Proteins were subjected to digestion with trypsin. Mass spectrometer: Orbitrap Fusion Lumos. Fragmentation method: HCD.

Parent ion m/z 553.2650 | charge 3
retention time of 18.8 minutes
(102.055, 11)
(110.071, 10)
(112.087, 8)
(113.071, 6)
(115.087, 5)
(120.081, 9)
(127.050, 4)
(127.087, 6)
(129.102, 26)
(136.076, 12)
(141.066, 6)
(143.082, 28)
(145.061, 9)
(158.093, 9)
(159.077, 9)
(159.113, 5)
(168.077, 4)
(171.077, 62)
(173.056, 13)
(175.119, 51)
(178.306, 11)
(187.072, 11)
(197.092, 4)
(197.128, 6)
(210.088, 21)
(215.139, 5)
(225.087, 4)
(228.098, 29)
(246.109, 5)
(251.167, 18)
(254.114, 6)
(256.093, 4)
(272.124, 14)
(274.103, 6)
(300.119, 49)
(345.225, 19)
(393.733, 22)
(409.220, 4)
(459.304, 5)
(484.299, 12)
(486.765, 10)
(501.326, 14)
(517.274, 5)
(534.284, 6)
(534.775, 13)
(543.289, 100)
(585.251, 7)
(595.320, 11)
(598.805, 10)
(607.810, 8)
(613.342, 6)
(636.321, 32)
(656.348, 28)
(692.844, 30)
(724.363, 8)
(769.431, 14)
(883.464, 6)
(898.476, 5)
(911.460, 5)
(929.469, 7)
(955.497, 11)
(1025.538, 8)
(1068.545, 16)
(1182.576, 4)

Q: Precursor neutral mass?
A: Result 1656.773 Da; calc: (m/z − 1.00728) × 3.

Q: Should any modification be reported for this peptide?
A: Yep: oxidation on P4 and oxidation on P7.

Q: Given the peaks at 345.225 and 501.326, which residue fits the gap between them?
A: The gap equals 156.101 and corresponds to arginine (R), which has a residue mass of 156.101.

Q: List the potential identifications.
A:
* DGTP(+15.99)GEP(+15.99)GEIGDRGLR | 0.90

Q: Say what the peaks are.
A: 543.289: y10^2; 171.077: internal-P(+15.99)G; 175.119: y1; 300.119: internal-P(+15.99)GE; 636.321: y12^2; 692.844: y13^2; 656.348: y6-NH3; 143.082: internal-P(+15.99)G-CO; 393.733: y7^2; 345.225: y3; 251.167: y4^2; 1068.545: y10-NH3; 272.124: internal-GTP(+15.99); 769.431: y7-NH3; 501.326: y4; 173.056: b2; 534.775: y10-NH3^2; 484.299: y4-NH3; 102.055: imm. E; 187.072: internal-GE; 955.497: y9-NH3; 486.765: y9^2; 598.805: y11-H2O^2; 145.061: a2; 159.077: internal-GT; 158.093: y1-NH3; 607.810: y11^2; 112.087: imm. R-NH3; 585.251: internal-P(+15.99)GEIGD; 254.114: internal-GTP(+15.99)-H2O; 534.284: y10-H2O^2; 141.066: internal-GT-H2O; 274.103: b3; 246.109: a3; 898.476: y8-NH3; 256.093: b3-H2O

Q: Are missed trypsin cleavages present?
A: 1 missed, following R13.

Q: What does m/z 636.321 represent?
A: For m/z 636.321, the assignment is y12^2: the last 12 residues (GEPGEIGDRGLR), charge 2+.

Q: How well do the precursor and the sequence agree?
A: Referenced to the computed m/z of 553.2641, the error is +1.7 ppm.

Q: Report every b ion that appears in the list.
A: b2 and b3.